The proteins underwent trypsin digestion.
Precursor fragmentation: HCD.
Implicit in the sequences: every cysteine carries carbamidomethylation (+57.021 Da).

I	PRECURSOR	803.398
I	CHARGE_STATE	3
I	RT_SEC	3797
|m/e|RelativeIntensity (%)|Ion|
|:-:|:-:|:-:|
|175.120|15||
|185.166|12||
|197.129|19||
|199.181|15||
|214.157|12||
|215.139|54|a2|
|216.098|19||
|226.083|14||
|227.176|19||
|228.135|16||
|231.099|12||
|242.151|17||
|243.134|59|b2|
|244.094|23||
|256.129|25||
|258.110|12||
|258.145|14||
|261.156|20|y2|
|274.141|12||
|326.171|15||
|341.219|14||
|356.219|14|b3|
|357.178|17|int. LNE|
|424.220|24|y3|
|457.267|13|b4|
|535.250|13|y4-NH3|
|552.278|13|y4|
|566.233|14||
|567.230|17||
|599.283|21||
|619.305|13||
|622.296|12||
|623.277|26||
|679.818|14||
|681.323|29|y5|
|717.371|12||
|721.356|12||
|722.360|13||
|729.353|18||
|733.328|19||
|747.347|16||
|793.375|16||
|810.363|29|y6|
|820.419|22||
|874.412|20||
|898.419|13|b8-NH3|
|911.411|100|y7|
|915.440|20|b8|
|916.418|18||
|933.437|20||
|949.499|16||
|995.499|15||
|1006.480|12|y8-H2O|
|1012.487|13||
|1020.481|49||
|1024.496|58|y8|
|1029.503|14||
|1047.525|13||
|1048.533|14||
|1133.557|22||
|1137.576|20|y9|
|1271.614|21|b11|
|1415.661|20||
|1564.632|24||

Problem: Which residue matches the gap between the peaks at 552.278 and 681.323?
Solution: A residue mass of 129.043, that of glutamate (E), matches the observed gap of 129.045.

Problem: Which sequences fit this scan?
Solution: LEITSNEQLNELLTEEQYNK
Probability correct: 0.99

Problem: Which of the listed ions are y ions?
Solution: y2, y3, y4, y5, y6, y7, y8 and y9.

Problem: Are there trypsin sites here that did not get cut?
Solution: No missed sites.

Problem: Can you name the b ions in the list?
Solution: b2, b3, b4, b8 and b11.